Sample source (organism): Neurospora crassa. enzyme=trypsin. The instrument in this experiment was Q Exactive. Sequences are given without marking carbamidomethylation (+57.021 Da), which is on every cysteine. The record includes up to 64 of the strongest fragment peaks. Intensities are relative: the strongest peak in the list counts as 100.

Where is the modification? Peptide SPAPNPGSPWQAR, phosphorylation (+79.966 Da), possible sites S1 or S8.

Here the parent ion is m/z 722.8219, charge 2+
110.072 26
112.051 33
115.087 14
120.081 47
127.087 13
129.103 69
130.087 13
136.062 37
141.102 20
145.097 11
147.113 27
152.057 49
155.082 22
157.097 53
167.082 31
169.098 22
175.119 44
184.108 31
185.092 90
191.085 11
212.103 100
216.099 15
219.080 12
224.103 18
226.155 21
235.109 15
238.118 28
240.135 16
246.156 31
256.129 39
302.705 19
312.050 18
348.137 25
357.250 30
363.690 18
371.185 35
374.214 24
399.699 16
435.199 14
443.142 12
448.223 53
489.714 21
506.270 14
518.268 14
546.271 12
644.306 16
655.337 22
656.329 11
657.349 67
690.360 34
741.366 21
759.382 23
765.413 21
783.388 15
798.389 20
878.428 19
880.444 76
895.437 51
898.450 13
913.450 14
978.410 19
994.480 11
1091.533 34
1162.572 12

The modification lies on S8, hence SPAPNPGS[+79.9663]PWQAR. Modification at S8 explains b2 at 185.092, b3 at 256.129 and y8^2 at 489.714; modification at S1 does not.

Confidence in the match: confident
Annotated peaks: 157.097 -> a2, 167.082 -> b2-H2O, 175.119 -> y1, 185.092 -> b2, 238.118 -> b3-H2O, 246.156 -> y2, 256.129 -> b3, 363.690 -> y6-H3PO4^2, 374.214 -> y3, 489.714 -> y8^2, 546.271 -> b6-H2O, 657.349 -> y5, 783.388 -> y7-H3PO4, 880.444 -> y8-H3PO4, 978.410 -> y8, 994.480 -> y9-H3PO4, 1091.533 -> y10-H3PO4, 1162.572 -> y11-H3PO4